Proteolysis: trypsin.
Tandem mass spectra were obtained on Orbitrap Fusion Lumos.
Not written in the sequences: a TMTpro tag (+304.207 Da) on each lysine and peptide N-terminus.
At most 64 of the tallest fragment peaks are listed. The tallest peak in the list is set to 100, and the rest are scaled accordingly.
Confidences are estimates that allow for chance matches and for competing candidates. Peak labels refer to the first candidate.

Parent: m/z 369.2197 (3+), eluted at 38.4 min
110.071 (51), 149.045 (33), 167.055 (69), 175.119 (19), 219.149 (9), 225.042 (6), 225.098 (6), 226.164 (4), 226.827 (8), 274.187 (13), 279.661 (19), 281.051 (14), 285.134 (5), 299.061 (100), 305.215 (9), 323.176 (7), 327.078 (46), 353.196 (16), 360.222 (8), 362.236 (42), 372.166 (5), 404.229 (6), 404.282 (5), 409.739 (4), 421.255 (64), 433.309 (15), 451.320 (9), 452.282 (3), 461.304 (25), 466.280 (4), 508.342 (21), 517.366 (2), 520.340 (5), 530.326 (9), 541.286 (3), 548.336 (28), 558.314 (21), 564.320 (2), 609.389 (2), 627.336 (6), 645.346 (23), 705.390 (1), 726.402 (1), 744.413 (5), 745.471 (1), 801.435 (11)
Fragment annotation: y1 (175.119), y2 (274.187), y3 (421.255), y4 (558.314), y4^2 (279.661), y5 (645.346), y5^2 (323.176), y6 (744.413), b1 (362.236), b2 (461.304), b3 (548.336), y3-NH3 (404.229), y4-NH3 (541.286), y5-H2O (627.336), y6-H2O (726.402), b3-H2O (530.326), a2 (433.309), a3 (520.340), internal SH (225.098), internal HF (285.134), internal SHF (372.166), imm. H (110.071), intact tag (305.215)
Best match: GVSHFVR
Confidence: 0.99
Lower-ranked matches: n/a
Modified residues: only the fixed ones; Molecular formula: C44[13C]7H81N13[15N]2O12; Mass error: +0.7 ppm; Intensity explained: 50%; Bonds covered: 6 of 6; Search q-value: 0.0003; Neutral mass: 1104.637 Da